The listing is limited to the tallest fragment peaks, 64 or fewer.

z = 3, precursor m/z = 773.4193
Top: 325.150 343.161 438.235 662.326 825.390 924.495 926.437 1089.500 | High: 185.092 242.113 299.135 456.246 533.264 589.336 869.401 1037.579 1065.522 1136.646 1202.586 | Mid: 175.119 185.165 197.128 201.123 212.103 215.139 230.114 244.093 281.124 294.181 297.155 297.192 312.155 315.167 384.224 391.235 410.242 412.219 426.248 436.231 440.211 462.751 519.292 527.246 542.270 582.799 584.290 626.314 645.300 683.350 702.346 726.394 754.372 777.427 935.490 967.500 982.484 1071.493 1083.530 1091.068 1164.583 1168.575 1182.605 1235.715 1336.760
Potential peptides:
- PSNIDVGADLTVVLPTHPTPFK: firm, 99%
PTMs: none
Chemical formula: C106H168N26O32
Error: +1.8 ppm
Protein: Apolipophorin (PSYICH_LOCUS3168, A0A9P0CET2)
Position in protein: 1355-1376
Order taken from the database: P1-S2, G7-A8, P15-T16, P18-T19, F21-K22
Peak identities:
mz,ion
185.092,b2
244.093,GAD internal
281.124,b3-H2O
294.181,y2
297.155,SNI-H2O internal
299.135,b3
315.167,SNI internal
343.161,NID internal
384.224,a4
391.235,y3
412.219,b4
462.751,y8^2
519.292,y9^2
527.246,b5
589.336,y5
626.314,b6
726.394,y6
754.372,b8
869.401,b9
924.495,y8
982.484,b10
1037.579,y9
1065.522,b11-H2O
1083.530,b11
1136.646,y10
1164.583,b12-H2O
1182.605,b12
1235.715,y11
1336.760,y12

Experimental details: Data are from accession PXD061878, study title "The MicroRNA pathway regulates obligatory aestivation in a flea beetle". Organism(s): Psylliodes chrysocephalus. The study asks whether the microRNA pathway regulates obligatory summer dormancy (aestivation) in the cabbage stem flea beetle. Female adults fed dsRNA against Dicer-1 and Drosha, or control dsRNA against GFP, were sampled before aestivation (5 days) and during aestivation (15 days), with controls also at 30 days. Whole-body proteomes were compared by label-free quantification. Conditions of this sample: material: whole body, adult females (pool of 4). The protease here was trypsin. Instrument: Q Exactive, HCD.